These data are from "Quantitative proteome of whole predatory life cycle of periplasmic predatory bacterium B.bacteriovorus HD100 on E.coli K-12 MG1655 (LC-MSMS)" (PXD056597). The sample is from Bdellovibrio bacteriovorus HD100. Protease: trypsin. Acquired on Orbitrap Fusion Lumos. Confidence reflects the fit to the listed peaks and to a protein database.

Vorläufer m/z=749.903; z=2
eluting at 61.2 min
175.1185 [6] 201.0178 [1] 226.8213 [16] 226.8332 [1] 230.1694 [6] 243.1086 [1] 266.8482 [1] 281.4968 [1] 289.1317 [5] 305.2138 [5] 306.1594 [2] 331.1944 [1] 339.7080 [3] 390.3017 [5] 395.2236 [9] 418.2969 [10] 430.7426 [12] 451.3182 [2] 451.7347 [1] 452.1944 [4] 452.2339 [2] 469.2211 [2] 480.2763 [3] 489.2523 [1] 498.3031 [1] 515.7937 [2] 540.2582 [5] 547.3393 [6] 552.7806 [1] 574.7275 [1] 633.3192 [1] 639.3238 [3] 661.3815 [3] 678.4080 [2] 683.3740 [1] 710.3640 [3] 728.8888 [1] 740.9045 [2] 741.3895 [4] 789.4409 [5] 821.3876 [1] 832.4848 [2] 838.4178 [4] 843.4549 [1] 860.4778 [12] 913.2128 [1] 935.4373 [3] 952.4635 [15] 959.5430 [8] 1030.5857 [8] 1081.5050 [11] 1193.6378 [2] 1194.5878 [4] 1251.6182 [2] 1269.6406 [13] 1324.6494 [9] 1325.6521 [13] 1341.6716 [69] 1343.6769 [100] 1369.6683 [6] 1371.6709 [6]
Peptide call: [TMTpro]-LENQAVAYMR
Confidence in the match: very high
Monoisotopic mass: 1497.7934 Da
Matched intensity: 32%
Cleavages seen: 9 of 9
Source protein: SH3b domain-containing protein (Bd0886, Q6MPG8)
Species: Bdellovibrio bacteriovorus
Observed mass: 1497.791 Da
Annotation: 175.1185 y1 | 289.1317 y2-NH3 | 305.2138 tag ion | 306.1594 y2 | 390.3017 a1 | 418.2969 b1 | 452.1944 y3-NH3 | 469.2211 y3 | 540.2582 y4 | 547.3393 b2 | 639.3238 y5 | 661.3815 b3 | 710.3640 y6 | 741.3895 prec-NH3²⁺ | 789.4409 b4 | 821.3876 y7-NH3 | 832.4848 a5 | 838.4178 y7 | 843.4549 b5-NH3 | 860.4778 b5 | 935.4373 y8-NH3 | 952.4635 y8 | 959.5430 b6 | 1030.5857 b7 | 1081.5050 y9 | 1193.6378 b8